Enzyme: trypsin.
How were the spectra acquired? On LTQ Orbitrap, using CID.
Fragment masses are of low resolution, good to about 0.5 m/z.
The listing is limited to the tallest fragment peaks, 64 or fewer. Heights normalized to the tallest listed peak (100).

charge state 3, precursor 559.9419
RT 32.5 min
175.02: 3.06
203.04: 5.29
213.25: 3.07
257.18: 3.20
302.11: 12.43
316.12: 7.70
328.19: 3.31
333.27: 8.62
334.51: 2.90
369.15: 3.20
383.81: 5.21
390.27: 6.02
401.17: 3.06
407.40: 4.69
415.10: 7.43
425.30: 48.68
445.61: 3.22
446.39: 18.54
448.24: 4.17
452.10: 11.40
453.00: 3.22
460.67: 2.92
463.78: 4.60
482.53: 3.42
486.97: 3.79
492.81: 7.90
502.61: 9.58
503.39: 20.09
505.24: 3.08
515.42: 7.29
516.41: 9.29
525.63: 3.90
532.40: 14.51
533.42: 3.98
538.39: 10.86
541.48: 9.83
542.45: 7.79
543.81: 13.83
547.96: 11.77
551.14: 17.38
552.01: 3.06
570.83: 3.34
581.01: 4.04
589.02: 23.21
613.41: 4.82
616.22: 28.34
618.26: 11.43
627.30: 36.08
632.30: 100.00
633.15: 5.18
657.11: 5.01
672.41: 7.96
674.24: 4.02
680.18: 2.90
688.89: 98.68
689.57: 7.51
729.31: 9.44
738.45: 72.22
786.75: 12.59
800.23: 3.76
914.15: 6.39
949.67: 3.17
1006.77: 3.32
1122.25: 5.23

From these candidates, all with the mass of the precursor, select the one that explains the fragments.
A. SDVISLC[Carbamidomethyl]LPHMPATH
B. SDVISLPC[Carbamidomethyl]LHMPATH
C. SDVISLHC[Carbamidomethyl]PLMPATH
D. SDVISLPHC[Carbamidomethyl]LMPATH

C - SDVISLHC[Carbamidomethyl]PLMPATH. Tally of matched b and y ions: 16 for A, 15 for B, 18 for C and 16 for D.

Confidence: very high
Identified fragments: y2 +TH (257.18), y3 +A (328.19), y4 +P (425.30), y7^2+ +PLM (383.81), y8^2+ +C[Carbamidomethyl] (463.78), y9^2+ +H (532.40), y10^2+ +L (589.02), y11^2+ +S (632.30), y12^2+ +I (688.89), y13^2+ +V (738.45), b2 +SD (203.04), b3 +V (302.11), b9^2+ (505.24), b11^2+ +LM (627.30), y5-H2O (538.39), b11-H2O^2+ (618.26)